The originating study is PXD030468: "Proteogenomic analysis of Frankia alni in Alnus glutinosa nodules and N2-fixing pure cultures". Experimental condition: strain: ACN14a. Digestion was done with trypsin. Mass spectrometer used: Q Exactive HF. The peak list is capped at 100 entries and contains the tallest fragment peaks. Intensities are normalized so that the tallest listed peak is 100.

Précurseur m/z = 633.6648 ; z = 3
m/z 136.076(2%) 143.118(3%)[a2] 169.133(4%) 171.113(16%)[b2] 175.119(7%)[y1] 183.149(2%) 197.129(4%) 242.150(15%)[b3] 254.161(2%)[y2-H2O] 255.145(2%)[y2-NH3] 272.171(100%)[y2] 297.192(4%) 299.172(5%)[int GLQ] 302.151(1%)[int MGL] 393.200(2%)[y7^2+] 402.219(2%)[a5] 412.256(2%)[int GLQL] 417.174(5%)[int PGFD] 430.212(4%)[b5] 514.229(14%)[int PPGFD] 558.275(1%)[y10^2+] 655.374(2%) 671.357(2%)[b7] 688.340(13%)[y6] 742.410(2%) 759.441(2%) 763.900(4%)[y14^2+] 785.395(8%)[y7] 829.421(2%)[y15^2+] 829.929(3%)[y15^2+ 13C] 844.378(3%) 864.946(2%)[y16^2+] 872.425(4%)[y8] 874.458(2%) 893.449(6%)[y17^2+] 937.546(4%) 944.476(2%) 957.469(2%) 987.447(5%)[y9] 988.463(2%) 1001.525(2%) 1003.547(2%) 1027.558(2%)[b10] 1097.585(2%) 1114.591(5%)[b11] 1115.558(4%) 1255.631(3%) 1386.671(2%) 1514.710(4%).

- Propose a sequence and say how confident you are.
  LGAMGLQLKDSPPGFDPR, 99%